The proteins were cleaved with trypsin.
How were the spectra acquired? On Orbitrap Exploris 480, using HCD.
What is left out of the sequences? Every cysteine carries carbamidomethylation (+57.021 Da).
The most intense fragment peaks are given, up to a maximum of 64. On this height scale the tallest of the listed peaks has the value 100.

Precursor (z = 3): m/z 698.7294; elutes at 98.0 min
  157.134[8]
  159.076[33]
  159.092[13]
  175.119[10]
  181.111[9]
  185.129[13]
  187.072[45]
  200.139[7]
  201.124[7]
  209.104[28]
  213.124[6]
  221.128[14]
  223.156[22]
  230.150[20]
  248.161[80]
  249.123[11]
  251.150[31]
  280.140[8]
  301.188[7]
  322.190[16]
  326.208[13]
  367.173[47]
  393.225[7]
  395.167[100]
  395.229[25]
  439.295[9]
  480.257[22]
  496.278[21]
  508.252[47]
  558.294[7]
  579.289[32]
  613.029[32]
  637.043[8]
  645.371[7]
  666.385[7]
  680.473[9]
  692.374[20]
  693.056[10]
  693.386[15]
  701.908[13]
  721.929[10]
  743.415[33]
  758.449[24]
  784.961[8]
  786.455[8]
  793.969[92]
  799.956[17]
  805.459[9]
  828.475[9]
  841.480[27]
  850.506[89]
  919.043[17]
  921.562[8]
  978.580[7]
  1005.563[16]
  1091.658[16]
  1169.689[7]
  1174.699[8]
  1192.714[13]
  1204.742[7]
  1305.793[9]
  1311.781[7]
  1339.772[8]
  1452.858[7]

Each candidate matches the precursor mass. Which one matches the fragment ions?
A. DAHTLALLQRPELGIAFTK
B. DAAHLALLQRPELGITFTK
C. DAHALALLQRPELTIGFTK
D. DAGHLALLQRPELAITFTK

Option B: DAAHLALLQRPELGITFTK.

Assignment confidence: near certain
Peak annotations: 157.134 int. LA-CO, 159.076 a2, 185.129 int. LA, 187.072 b2, 209.104 int. AH, 221.128 int. TF-CO, 223.156 int. HL-CO, 230.150 y2-H2O, 248.161 y2, 249.123 int. TF, 251.150 int. HL, 280.140 int. AAH, 322.190 int. AHL, 367.173 a4, 393.225 int. AAHL, 395.167 b4, 395.229 y3, 480.257 a5, 496.278 y4, 508.252 b5, 579.289 b6, 613.029 y16^3, 645.371 y11^2, 666.385 y6, 692.374 b7, 693.056 parent-NH3^3, 693.386 parent-NH3^3 iso1, 701.908 y12^2, 743.415 b14^2, 758.449 y13^2, 784.961 y14-H2O^2, 793.969 y14^2, 799.956 b15^2, 805.459 b8, 841.480 b16-H2O^2, 850.506 y15^2, 919.043 y16^2, 1005.563 y9